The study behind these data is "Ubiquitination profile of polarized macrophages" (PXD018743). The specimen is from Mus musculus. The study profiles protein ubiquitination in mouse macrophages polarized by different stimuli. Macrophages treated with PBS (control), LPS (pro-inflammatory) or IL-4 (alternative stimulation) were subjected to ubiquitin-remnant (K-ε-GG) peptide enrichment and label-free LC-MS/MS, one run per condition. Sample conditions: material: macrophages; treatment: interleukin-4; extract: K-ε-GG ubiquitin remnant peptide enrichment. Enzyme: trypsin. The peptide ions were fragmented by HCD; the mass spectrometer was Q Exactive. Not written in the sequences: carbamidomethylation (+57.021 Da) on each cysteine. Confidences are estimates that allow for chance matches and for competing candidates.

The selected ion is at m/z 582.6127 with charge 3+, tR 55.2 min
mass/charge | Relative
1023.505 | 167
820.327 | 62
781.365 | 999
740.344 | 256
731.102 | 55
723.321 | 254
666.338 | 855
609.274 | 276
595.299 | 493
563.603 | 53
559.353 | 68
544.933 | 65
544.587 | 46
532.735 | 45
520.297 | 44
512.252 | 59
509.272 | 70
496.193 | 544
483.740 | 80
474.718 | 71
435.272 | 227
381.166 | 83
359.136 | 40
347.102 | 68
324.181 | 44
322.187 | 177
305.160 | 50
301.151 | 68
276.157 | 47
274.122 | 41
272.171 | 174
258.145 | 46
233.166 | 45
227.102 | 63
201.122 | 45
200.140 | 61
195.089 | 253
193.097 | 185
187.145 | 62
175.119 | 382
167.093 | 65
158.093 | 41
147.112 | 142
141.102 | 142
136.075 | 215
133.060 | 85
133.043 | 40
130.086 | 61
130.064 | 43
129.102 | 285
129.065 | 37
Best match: HGWDINK[+114.0429]DACLFR
How sure: 99%
Also possible: none found
Error: +3.4 ppm | Protein: Interferon regulatory factor 1 (Irf1, P15314)
Annotated peaks: 781.365 y6, 666.338 y5, 496.193 b4, 595.299 y4, 175.119 y1, 609.274 b5, 723.321 b6, 195.089 b2, 435.272 y3, 322.187 y2, 1023.505 y7, 381.166 b3, 474.718 b7-17^2, 347.102 DAC internal, 167.093 a2, 512.252 y7^2, 305.160 y2-17, 158.093 y1-17, 274.122 CL internal, 359.136 GWD internal, 133.043 immonium C(cam)